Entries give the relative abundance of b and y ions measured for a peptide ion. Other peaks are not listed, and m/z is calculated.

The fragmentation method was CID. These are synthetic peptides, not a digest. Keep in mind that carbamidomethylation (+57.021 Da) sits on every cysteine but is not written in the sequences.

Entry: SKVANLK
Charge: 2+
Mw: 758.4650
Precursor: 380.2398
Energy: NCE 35
mz: [147.113,216.134,223.142,250.645,260.197,307.187,315.203,336.724,374.240,386.240,445.277,500.283,544.345,613.367,672.440]
rel: [2.7,27.1,0.1,0.1,2.2,0.2,10.5,8.0,1.8,0.8,31.6,0.8,100.0,3.4,0.3]
ann: ["y1","b2","y4^2","b5^2","y2","b6^2","b3","y6^2","y3","b4","y4","b5","y5","b6","y6"]

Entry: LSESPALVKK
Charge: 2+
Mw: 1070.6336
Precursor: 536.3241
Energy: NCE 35
mz: [201.123,275.208,328.229,330.166,371.745,374.276,417.198,436.266,463.271,479.782,487.360,514.251,558.397,585.288,655.450,698.372,742.482,797.440,871.525,925.535,958.557]
rel: [18.2,17.2,4.1,3.7,8.5,9.5,10.8,32.3,3.5,100.0,8.7,7.1,4.6,2.6,90.1,5.2,84.8,17.3,73.7,14.8,26.7]
ann: ["b2","y2","y6^2","b3","y7^2","y3","b4","y8^2","b9^2","y9^2","y4","b5","y5","b6","y6","b7","y7","b8","y8","b9","y9"]

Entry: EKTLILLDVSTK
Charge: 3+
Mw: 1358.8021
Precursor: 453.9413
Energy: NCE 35
mz: [129.576,147.113,168.100,180.100,217.634,236.642,248.160,258.145,275.148,293.184,331.690,335.193,349.726,359.193,388.232,406.268,434.261,444.774,463.781,472.277,501.316,513.316,549.288,556.832,585.361,607.356,615.887,662.372,698.445,775.456,811.529,888.540,926.556]
rel: [0.5,1.3,0.3,0.2,0.6,0.5,3.9,2.7,4.3,5.1,58.4,25.7,22.1,0.9,66.1,30.7,21.5,12.8,1.8,2.4,0.8,8.5,100.0,2.6,20.9,4.6,2.5,77.5,22.0,19.0,1.7,0.2,0.9]
ann: ["b2^2","y1","y3^2","b3^2","y4^2","b4^2","y2","b2","y5^2","b5^2","y6^2","y3","b6^2","b3","y7^2","b7^2","y4","y8^2","b8^2","b4","y9^2","b9^2","y5","b10^2","b5","b11^2","y11^2","y6","b6","y7","b7","y8","b8"]

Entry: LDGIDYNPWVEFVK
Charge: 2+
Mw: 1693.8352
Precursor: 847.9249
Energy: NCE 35
mz: [246.181,286.140,393.250,399.224,509.771,514.251,522.292,591.303,621.361,648.817,677.314,705.359,733.869,791.357,791.383,807.440,888.410,904.493,1018.536,1074.489,1173.557,1181.599,1296.626,1302.600,1409.710,1449.668,1466.731,1548.737,1581.758]
rel: [1.0,5.2,7.7,4.1,0.3,8.6,21.0,0.8,9.5,0.5,9.7,1.9,7.5,22.3,22.3,5.7,1.7,100.0,58.1,3.0,9.8,38.1,59.7,8.3,3.1,3.0,3.6,5.6,0.7]
ann: ["y2","b3","y3","b4","y8^2","b5","y4","y9^2","y5","y10^2","b6","y11^2","y12^2","b7","y13^2","y6","b8","y7","y8","b9","b10","y9","y10","b11","y11","b12","y12","b13","y13"]

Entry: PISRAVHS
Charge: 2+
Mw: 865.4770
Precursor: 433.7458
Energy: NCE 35
mz: [207.111,211.144,243.109,263.161,285.161,298.176,312.695,328.677,342.177,381.224,385.219,413.214,454.277,525.314,569.315,624.383,656.347,761.442,769.432]
rel: [1.1,5.5,10.6,1.3,1.0,2.2,1.7,1.9,2.9,100.0,4.5,3.8,1.6,3.7,2.0,38.7,24.3,1.2,4.3]
ann: ["y4^2","b2","y2","b5^2","y5^2","b3","b6^2","y6^2","y3","b7^2","y7^2","y4","b4","b5","y5","b6","y6","b7","y7"]

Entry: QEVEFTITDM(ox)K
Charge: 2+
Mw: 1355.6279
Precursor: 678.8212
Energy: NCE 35
mz: [258.108,294.148,312.157,357.177,409.175,436.215,486.219,500.736,510.223,550.271,623.307,633.288,724.355,734.336,847.420,871.423,948.467,1000.466,1063.494,1099.534,1210.530,1228.577]
rel: [10.4,33.0,10.4,9.4,25.2,1.4,8.0,6.3,100.0,14.7,49.2,6.3,88.7,3.6,5.4,79.8,4.9,55.9,12.2,31.2,1.8,1.0]
ann: ["b2","y2","y5^2","b3","y3","y7^2","b4","y8^2","y4","y9^2","y5","b5","y6","b6","b7","y7","b8","y8","b9","y9","b10","y10"]

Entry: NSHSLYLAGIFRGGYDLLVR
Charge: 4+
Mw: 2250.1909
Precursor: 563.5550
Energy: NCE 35
mz: [175.119,194.139,202.082,213.590,250.681,270.132,274.187,308.195,339.141,350.201,351.664,387.271,408.206,418.237,426.173,436.919,443.725,455.926,472.235,472.918,479.605,500.355,517.300,524.799,528.777,539.257,546.279,571.654,584.622,598.333,602.311,609.349,615.382,622.316,638.360,654.875,660.011,680.362,683.385,702.321,708.873,713.057,718.904,775.446,778.446,815.405,818.915,835.467,856.978,876.429,886.442,892.489,913.520,932.971,943.463,989.513,1025.565,1056.547,1203.616]
rel: [0.5,0.1,0.1,0.5,1.0,0.2,2.5,0.9,0.3,0.2,1.0,6.3,9.6,1.0,2.9,4.8,21.7,4.8,9.5,2.1,24.1,3.0,11.6,2.0,8.4,2.2,7.4,0.1,0.8,38.1,1.1,0.4,2.6,4.2,0.4,10.1,0.9,2.4,100.0,7.5,0.8,0.3,21.7,4.1,0.8,8.5,2.1,0.5,0.4,5.9,2.4,0.7,0.2,2.3,4.0,0.2,0.1,0.1,0.1]
ann: ["y1","y3^2","b2","b4^2","y4^2","b5^2","y2","y5^2","b3","y9^3","b6^2","y3","b7^2","y7^2","b4","y11^3","b8^2","y12^3","b9^2","b13^3","y13^3","y4","y14^3","y9^2","b10^2","b5","b15^3","y15^3","b16^3","y10^2","b11^2","y16^3","y5","b17^3","y17^3","y11^2","b18^3","b12^2","y12^2","b6","b13^2","y19^3","y13^2","y14^2","y6","b7","b15^2","y7","y15^2","b16^2","b8","y8","y16^2","b17^2","b9","b18^2","y18^2","b10","b11"]

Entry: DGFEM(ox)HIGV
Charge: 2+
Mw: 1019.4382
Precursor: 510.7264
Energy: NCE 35
mz: [173.056,175.108,213.129,288.192,320.124,351.168,367.134,423.676,424.702,425.251,449.167,452.187,453.213,572.286,596.202,701.329,733.261,846.345,848.397,903.367,905.419]
rel: [1.7,17.1,0.3,6.9,24.0,2.5,0.2,7.6,100.0,100.0,14.3,26.4,17.4,47.3,8.1,84.4,10.2,31.3,5.9,9.1,0.5]
ann: ["b2","y2","y4^2","y3","b3","y6^2","b6^2","b7^2","y7^2","y4","b4","b8^2","y8^2","y5","b5","y6","b6","b7","y7","b8","y8"]

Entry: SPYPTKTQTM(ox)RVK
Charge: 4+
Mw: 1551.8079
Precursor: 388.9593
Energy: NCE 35
mz: [134.766,147.113,183.777,185.092,217.460,246.181,260.146,275.163,325.686,337.679,348.155,370.210,389.716,402.561,445.208,456.915,469.575,489.266,504.287,546.256,549.318,554.811,576.274,603.337,650.365,654.324,674.351,684.869,733.395,775.398,778.424,879.472]
rel: [0.1,1.0,0.1,8.1,0.1,0.2,0.4,0.2,1.4,0.3,4.0,2.8,0.2,71.8,1.7,100.0,2.7,72.1,3.7,2.7,0.5,6.3,0.1,67.5,0.4,0.1,0.6,2.1,0.1,0.1,0.2,0.1]
ann: ["y3^3","y1","y4^3","b2","y5^3","y2","y6^3","y4^2","y5^2","b6^2","b3","y9^3","y6^2","y10^3","b4","y11^3","b12^3","y12^3","y8^2","b5","y4","y9^2","b10^2","y10^2","y5","b11^2","b6","y11^2","y12^2","b7","y6","y7"]

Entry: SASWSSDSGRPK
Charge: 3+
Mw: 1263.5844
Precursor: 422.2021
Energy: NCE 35
mz: [147.113,159.076,229.148,244.166,246.108,272.664,330.177,373.693,400.267,417.209,432.188,457.288,510.249,511.220,519.220,544.320,553.765,559.747,589.283,606.252,659.347,721.279,746.379,808.311,833.411,865.332,1021.433]
rel: [1.3,8.2,0.8,2.1,2.6,5.5,1.4,2.4,5.7,2.4,0.5,1.3,17.7,9.7,1.9,9.8,100.0,2.8,2.9,0.4,1.4,0.3,0.7,0.1,0.4,0.1,0.1]
ann: ["y1","b2","y4^2","y2","b3","y5^2","y6^2","y7^2","y3","y8^2","b4","y4","y9^2","b10^2","b5","y5","y10^2","b11^2","y11^2","b6","y6","b7","y7","b8","y8","b9","b10"]

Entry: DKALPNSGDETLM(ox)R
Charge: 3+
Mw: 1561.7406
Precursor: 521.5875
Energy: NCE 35
mz: [158.087,175.119,218.123,244.129,263.155,268.647,315.166,320.177,322.154,333.168,363.693,390.681,392.203,419.192,428.250,435.238,449.717,462.708,514.238,519.730,525.303,536.286,564.762,568.256,621.304,624.798,639.346,660.317,665.329,694.822,724.364,726.378,780.356,783.400,837.377,898.427,924.409,1027.469,1038.452,1128.517,1241.601]
rel: [0.2,4.7,0.8,3.3,0.7,4.7,3.5,1.9,14.3,4.0,7.8,5.4,5.9,6.9,100.0,20.9,3.0,11.6,10.3,0.1,1.2,28.5,13.8,85.2,10.2,5.2,8.1,5.4,15.9,13.5,0.8,4.8,12.5,3.4,3.8,3.2,1.6,1.4,0.2,0.4,0.1]
ann: ["b3^2","y1","y3^2","b2","b5^2","y4^2","b3","b6^2","y2","y5^2","b7^2","y6^2","b8^2","y7^2","b4","y3","b9^2","y8^2","b10^2","y9^2","b5","y4","b11^2","y10^2","b12^2","y11^2","b6","y12^2","y5","b13^2","y13^2","b7","y6","b8","y7","b9","y8","b10","y9","b11","b12"]

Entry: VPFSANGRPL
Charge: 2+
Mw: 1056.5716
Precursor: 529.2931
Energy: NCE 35
mz: [197.128,229.155,314.182,344.197,357.698,385.256,415.219,431.229,431.233,442.277,463.746,479.759,502.266,556.320,616.309,627.357,673.330,714.389,829.432,861.458,926.484,958.510]
rel: [5.5,6.1,1.3,4.7,0.5,2.7,1.8,9.0,9.0,6.9,6.9,100.0,3.8,12.3,3.0,12.7,0.3,24.6,6.7,21.8,1.1,2.2]
ann: ["b2","y2","y6^2","b3","y7^2","y3","b8^2","b4","y8^2","y4","b9^2","y9^2","b5","y5","b6","y6","b7","y7","b8","y8","b9","y9"]